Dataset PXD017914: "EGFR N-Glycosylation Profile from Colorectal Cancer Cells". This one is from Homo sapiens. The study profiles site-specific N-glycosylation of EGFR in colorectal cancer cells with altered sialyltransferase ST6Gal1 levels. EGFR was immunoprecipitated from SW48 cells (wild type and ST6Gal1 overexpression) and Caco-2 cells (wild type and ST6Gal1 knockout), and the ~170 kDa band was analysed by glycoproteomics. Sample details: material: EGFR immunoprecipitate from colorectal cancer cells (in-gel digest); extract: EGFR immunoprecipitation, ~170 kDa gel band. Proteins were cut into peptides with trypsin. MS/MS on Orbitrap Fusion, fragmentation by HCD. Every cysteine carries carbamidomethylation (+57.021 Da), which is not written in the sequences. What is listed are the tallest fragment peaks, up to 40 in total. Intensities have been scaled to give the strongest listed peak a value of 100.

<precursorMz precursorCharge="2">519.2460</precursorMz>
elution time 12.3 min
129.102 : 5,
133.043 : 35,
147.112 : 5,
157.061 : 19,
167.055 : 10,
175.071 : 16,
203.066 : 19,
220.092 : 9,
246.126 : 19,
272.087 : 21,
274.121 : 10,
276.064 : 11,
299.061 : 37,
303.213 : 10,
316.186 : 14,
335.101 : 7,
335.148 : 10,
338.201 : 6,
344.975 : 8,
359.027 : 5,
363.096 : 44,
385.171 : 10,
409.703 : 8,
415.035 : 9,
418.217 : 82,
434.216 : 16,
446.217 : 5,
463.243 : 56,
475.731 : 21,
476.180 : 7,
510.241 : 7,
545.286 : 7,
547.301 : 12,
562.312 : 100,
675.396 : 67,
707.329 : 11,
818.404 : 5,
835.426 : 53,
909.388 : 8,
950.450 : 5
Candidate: SDCLVCRK
P(correct): 0.99
Close rivals: none
Theoretical neutral mass: 1036.4794 Da | Error: -1.9 ppm | Cleavages seen: 7 of 7 | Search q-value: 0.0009 | Measured neutral mass: 1036.477 Da | Peptide ends: one end was not made by the enzyme | Order taken from the database: none
Peak assignments: {"y1": 147.112, "y2": 303.213, "y3": 463.243, "y4": 562.312, "y5": 675.396, "y5^2": 338.201, "y6": 835.426, "y6^2": 418.217, "y7": 950.450, "y7^2": 475.731, "b2": 203.066, "b3": 363.096, "b4": 476.180, "y1-18": 129.102, "y3-17": 446.217, "y4-17": 545.286, "y6-17": 818.404, "y6-17^2": 409.703, "a2": 175.071, "a3": 335.101, "precursor-18^2": 510.241, "CL-28 internal": 246.126, "CL internal": 274.121, "DC internal": 276.064, "immonium C(cam)": 133.043}